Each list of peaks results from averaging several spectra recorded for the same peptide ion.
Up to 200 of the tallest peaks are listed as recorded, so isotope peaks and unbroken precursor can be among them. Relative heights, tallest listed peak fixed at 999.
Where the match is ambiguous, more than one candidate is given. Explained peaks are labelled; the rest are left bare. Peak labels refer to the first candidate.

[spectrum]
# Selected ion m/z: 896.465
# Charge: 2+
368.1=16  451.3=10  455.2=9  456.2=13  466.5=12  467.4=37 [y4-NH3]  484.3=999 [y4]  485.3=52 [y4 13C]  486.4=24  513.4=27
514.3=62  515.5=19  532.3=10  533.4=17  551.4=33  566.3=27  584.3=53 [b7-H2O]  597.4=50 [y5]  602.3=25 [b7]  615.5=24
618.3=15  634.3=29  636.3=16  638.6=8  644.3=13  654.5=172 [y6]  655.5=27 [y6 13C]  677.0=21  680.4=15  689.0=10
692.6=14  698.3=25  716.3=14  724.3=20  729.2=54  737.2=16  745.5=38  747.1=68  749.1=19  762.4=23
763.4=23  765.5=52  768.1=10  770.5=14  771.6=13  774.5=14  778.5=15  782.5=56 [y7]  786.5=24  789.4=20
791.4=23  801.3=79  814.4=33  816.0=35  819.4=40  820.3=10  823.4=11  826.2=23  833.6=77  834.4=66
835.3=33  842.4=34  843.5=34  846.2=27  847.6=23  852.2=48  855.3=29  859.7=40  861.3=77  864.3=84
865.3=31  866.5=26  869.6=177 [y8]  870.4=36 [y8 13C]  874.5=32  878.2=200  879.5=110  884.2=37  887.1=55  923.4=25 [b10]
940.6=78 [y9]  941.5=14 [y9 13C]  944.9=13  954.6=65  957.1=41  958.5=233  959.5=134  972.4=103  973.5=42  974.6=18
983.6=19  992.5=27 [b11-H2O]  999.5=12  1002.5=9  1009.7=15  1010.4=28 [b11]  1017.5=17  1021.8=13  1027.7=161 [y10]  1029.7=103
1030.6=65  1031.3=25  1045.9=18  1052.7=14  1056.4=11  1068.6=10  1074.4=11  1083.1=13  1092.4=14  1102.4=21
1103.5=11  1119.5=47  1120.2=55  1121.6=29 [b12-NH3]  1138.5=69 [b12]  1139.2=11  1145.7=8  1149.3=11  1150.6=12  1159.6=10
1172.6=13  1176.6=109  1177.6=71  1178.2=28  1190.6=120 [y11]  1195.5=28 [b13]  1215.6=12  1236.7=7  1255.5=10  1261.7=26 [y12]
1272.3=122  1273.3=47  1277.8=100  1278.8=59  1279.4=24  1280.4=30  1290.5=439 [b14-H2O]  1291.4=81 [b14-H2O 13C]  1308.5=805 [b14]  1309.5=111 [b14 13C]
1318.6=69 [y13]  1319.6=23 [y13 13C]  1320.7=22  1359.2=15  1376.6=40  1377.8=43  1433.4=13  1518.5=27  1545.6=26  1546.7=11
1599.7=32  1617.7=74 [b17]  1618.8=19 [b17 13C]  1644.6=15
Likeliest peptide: ESGSLGAYSASQGIPLVR
Match confidence: 99%
Modified residues: none
From protein: Putative alanine aminotransferase (alt1, Q10334)
Position in protein: 114-131
Protein's organism: Schizosaccharomyces pombe
Stretches of unproven order: E1-L5, P15-V17

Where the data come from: Sample source (organism): Schizosaccharomyces pombe. The experiment used CID for fragmentation. Fragment masses are of low resolution, good to about 0.5 m/z.